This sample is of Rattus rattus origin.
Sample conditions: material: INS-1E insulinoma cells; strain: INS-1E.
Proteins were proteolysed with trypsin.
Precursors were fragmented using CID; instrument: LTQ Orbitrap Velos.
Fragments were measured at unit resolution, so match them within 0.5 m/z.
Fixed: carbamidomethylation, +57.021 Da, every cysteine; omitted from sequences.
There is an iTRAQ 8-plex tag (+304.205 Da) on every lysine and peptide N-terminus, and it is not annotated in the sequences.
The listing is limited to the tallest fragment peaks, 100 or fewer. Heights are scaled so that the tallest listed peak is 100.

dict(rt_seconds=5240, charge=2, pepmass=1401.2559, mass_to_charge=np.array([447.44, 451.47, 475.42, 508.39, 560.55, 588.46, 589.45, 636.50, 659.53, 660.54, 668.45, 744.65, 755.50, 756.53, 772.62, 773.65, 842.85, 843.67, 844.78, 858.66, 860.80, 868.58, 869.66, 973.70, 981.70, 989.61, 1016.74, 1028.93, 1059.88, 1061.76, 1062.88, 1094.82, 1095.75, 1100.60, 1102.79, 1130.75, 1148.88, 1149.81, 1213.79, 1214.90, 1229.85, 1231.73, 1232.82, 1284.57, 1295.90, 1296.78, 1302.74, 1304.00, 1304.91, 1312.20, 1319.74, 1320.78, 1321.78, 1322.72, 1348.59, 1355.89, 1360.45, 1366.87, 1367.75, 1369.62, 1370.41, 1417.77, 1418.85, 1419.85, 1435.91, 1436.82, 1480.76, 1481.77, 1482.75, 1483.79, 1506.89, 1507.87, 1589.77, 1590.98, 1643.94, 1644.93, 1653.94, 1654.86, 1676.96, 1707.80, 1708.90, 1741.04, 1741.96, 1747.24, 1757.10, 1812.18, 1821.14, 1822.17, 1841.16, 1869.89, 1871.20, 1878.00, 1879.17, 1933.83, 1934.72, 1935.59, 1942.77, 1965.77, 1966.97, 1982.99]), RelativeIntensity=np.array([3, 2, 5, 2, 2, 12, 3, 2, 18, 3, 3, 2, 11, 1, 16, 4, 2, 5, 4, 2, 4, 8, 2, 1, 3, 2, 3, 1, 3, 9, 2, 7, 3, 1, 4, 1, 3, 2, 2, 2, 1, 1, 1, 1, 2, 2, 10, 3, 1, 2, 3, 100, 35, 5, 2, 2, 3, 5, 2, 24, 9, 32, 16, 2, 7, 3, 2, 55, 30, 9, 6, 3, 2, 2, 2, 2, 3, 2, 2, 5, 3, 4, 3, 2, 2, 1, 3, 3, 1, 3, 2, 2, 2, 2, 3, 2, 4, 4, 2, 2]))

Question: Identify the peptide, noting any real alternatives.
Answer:
- GILAIAW[Dioxidation]SM[Oxidation]ADPELLLSCGK: probable, 90%

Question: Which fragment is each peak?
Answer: {"a2": 447.44, "y1": 451.47, "b2": 475.42, "y2": 508.39, "b3": 588.46, "b3 isotope": 589.45, "b4": 659.53, "b4 isotope": 660.54, "y3": 668.45, "a5": 744.65, "y4": 755.50, "y4 isotope": 756.53, "b5": 772.62, "b5 isotope": 773.65, "b6": 843.67, "y5": 868.58, "y5 isotope": 869.66, "y6": 981.70, "b7": 1061.76, "b7 isotope": 1062.88, "y7": 1094.82, "y7 isotope": 1095.75, "b8-H2O": 1130.75, "b8": 1148.88, "b8 isotope": 1149.81, "b9": 1295.90, "b9 isotope": 1296.78, "y9-H2O": 1302.74, "y9": 1320.78, "y9 isotope": 1321.78, "b10": 1366.87, "b10 isotope": 1367.75, "y10": 1435.91, "y10 isotope": 1436.82, "b11": 1481.77, "b11 isotope": 1482.75, "y11": 1506.89, "y11 isotope": 1507.87, "y12": 1653.94, "y12 isotope": 1654.86, "b13": 1707.80, "b13 isotope": 1708.90, "y13": 1741.04, "y13 isotope": 1741.96, "b14": 1821.14, "b14 isotope": 1822.17}

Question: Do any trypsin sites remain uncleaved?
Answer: No, none.

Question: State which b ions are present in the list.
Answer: b2, b3, b4, b5, b6, b7, b8, b9, b10, b11, b13 and b14.

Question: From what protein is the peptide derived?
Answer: Protein transport protein Sec31A (Sec31a, Q9Z2Q1, Rattus norvegicus), residues 262 to 281.

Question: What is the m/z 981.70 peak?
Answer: m/z 981.70 is assigned as y6, that is, the last 6 residues (LLSCGK), charge 1+.